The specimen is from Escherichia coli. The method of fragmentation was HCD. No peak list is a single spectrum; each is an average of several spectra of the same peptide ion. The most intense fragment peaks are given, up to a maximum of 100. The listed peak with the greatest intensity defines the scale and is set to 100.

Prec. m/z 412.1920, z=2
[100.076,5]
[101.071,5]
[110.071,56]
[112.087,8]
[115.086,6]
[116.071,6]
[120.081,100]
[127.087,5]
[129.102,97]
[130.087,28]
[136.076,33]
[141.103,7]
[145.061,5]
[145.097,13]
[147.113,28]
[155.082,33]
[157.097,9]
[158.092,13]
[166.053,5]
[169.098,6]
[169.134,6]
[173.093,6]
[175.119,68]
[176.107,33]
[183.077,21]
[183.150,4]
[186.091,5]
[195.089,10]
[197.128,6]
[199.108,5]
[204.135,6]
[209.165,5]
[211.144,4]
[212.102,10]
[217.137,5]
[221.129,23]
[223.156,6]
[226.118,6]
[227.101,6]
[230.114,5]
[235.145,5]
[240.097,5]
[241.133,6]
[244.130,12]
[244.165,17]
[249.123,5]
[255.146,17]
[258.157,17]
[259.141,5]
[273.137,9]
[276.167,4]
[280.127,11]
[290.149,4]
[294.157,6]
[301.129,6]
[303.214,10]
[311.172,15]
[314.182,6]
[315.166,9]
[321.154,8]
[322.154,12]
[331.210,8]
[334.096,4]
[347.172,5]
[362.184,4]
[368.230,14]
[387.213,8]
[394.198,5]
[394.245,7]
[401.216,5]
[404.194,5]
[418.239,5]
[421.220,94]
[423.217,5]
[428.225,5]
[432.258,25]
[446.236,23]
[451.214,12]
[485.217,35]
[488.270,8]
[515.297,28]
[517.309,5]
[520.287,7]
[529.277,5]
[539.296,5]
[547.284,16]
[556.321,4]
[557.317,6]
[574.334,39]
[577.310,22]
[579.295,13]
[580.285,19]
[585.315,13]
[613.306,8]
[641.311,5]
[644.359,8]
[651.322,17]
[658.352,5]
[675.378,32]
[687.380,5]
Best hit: E[-18.0106]AGVYM[+15.9949]R, almost certain, 99%
Modifications: cyclisation to pyroglutamate on E1 and oxidation on M6
Molecular formula: C35H54N10O11S
Source protein: Large ribosomal subunit protein uL10 (rplJ, P0A7J3)
Matched peaks:
mz,ion
112.087,imm(R-NH3)
136.076,imm(Y)
155.082,a2
158.092,y1-NH3
175.119,y1
183.077,b2
212.102,a3
240.097,b3
258.157,y2-CH4SO
321.154,y5++
322.154,y2
421.220,y3-CH4SO
485.217,y3
520.287,y4-CH4SO
577.310,y5-CH4SO
641.311,y5